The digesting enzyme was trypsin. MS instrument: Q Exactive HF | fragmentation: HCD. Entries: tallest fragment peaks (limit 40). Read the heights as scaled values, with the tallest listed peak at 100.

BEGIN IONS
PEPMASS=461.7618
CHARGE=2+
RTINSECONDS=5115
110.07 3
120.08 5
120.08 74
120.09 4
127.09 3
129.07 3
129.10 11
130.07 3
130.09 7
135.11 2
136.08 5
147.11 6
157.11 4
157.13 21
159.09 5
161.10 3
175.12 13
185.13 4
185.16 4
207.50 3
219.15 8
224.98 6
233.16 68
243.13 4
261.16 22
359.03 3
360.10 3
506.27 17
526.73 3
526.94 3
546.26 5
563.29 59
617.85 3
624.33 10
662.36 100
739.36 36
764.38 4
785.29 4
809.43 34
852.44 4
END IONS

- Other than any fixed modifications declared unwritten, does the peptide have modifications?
  No, none to report.

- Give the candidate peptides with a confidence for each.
  IFVGPFSR (high, 99%)

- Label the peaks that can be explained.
  120.08 [immonium F]; 157.11 [y1-H2O]; 175.12 [y1]; 233.16 [a2]; 261.16 [b2]; 506.27 [y4]; 546.26 [y5-NH3]; 563.29 [y5]; 662.36 [y6]; 809.43 [y7]

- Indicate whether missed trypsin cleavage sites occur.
  No site was missed.

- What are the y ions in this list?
  y1, y4, y5, y6 and y7.

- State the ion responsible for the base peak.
  At m/z 662.36 the ion is y6, which denotes the last 6 residues (VGPFSR), charge 1+.

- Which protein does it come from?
  (thale cress) hypothetical protein (AT9943_LOCUS9770, A0A7G2EEM9, Arabidopsis thaliana), residues 171 to 178 (not unique: other genes encoding it, 3).